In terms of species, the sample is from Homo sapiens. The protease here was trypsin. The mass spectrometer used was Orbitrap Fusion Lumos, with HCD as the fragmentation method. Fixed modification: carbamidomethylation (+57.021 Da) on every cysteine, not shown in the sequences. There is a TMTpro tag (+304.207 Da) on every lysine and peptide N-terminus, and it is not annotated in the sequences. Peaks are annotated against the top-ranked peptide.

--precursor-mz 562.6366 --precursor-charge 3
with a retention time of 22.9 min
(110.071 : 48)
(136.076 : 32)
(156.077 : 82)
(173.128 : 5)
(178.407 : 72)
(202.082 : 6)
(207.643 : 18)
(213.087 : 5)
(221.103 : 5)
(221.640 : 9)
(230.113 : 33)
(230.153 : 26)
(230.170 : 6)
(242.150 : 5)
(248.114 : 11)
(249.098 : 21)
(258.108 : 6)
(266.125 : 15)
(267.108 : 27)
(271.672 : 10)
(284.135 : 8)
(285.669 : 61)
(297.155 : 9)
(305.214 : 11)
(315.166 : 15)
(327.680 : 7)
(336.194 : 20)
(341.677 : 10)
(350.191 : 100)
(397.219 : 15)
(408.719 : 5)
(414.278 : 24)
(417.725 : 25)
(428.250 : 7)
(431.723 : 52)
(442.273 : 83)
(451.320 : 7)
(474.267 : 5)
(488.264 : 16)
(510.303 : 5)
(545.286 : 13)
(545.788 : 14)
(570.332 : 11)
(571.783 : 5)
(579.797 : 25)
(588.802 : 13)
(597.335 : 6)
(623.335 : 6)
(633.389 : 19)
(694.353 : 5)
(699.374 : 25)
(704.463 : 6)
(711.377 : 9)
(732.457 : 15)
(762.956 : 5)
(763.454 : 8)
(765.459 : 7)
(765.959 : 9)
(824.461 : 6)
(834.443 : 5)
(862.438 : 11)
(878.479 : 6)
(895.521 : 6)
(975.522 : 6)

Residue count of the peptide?
The peptide has 11 residues.

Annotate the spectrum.
y1 +H	156.077
y2 +Q	284.135
y3 +L	397.219
y4 +I	510.303
y5 +S	597.335
y6 +N	711.377
y7 +L	824.461
b1 +H	442.273
b1++	221.640
b2 +Q	570.332
b2++	285.669
b3 +E	699.374
b3++	350.191
b4 +Y	862.438
b4++	431.723
b5 +L	975.522
b5++	488.264
b6++ +N	545.286
b7++ +S	588.802
y2-H2O	266.125
y2-NH3	267.108
y6-NH3	694.353
b3-NH3++	341.677
b7-H2O++	579.797
a1	414.278
a4	834.443
NS internal	202.082
QE-CO internal	230.113
LQ internal	242.150
QE internal	258.108
LNS-H2O internal	297.155
LNS internal	315.166
LNSI internal	428.250
imm. H	110.071
imm. Y	136.076
tag ion	305.214
b6++ isotope	545.788

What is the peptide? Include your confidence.
- HQEYLNSILQH: almost certain, 99%

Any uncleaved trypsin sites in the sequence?
No.

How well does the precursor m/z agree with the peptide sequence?
Using the theoretical m/z of 562.6359, one obtains an error of +1.3 ppm.

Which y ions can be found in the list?
y1, y2, y3, y4, y5, y6 and y7.